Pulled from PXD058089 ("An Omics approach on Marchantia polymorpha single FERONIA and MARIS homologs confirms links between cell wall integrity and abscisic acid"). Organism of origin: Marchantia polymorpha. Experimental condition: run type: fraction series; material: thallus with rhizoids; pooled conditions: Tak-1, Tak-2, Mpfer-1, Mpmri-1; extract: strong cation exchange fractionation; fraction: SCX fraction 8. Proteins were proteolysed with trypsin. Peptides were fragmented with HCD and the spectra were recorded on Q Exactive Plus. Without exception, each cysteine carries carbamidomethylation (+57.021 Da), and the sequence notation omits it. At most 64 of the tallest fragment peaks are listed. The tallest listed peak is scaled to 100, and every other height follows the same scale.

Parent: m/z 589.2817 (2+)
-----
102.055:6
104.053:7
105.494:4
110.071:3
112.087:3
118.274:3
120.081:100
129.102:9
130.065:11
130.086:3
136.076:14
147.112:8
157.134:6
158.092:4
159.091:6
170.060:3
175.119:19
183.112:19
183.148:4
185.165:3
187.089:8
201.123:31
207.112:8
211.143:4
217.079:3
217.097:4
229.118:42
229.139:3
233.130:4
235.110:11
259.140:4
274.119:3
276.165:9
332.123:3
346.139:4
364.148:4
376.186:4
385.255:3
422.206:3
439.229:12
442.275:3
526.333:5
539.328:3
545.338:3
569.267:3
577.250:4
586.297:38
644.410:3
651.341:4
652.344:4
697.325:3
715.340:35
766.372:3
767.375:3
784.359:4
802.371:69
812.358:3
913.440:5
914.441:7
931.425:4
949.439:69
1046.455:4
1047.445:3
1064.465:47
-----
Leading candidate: LDFSEFYTR (prob. 0.99)
Modified residues: none
Theoretical neutral mass: 1176.5451 Da
Bonds covered: 8 of 8
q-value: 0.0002
Protein match: Uncharacterized protein (AXG93_3818s1140, A0A176VK20)
Neutral mass: 1176.549 Da
Order not shown by the fragments: none
Peak assignments:
-----
102.055:6 immonium E
104.053:7 none
105.494:4 none
110.071:3 none
112.087:3 immonium R-NH3
118.274:3 none
120.081:100 immonium F
129.102:9 none
130.065:11 none
130.086:3 none
136.076:14 immonium Y
147.112:8 none
157.134:6 none
158.092:4 y1-NH3
159.091:6 none
170.060:3 none
175.119:19 y1
183.112:19 none
183.148:4 none
185.165:3 none
187.089:8 none
201.123:31 a2
207.112:8 none
211.143:4 none
217.079:3 none
217.097:4 none
229.118:42 b2
229.139:3 none
233.130:4 none
235.110:11 none
259.140:4 y2-NH3
274.119:3 none
276.165:9 y2
332.123:3 none
346.139:4 int. FSE-H2O
364.148:4 int. FSE
376.186:4 b3
385.255:3 none
422.206:3 y3-NH3
439.229:12 y3
442.275:3 none
526.333:5 none
539.328:3 none
545.338:3 none
569.267:3 y4-NH3
577.250:4 none
586.297:38 y4
644.410:3 none
651.341:4 none
652.344:4 none
697.325:3 y5-H2O
715.340:35 y5
766.372:3 none
767.375:3 none
784.359:4 y6-H2O
802.371:69 y6
812.358:3 none
913.440:5 none
914.441:7 none
931.425:4 y7-H2O
949.439:69 y7
1046.455:4 y8-H2O
1047.445:3 y8-NH3
1064.465:47 y8
-----